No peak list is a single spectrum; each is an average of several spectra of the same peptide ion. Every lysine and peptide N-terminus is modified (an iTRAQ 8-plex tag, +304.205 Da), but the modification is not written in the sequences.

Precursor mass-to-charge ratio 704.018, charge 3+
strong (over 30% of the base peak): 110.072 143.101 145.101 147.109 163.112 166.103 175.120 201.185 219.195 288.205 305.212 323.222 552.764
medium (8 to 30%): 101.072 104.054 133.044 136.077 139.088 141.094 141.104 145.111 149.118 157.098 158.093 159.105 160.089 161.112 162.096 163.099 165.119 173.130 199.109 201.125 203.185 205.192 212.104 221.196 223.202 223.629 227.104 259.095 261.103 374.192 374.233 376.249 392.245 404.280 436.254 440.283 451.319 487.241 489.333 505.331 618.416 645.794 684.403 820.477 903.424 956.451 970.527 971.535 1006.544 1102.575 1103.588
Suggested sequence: SILSDADMPEVSDRDR
Match probability: 99%
Formula: C79[13C]7H144N25[15N]O33S
Monoisotopic mass: 2109.0315 Da
Bond coverage: 9 of 15
From protein: Farnesyl diphosphate synthase (ispA, P22939)
Residues: 123-138
Order not shown by the fragments: S4-D5, A6-D7, P9-E10, V11-D13, R14-D15
Assignments: y1 +R at 175.120, y3^2 +RD at 223.629, y6^2 +VSD at 374.192, y8^2 +PE at 487.241, y9^2 +M at 552.764, y11^2 +AD at 645.794, b1 +S at 392.245, b2 +I at 505.331, b3 +L at 618.416, b5 +SD at 820.477, b7 +AD at 1006.544, y1-17 at 158.093, y8-17 at 956.451, Imm-M at 104.054, tag ion at 305.212

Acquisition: Source organism: Escherichia coli. Method used for fragmentation: HCD.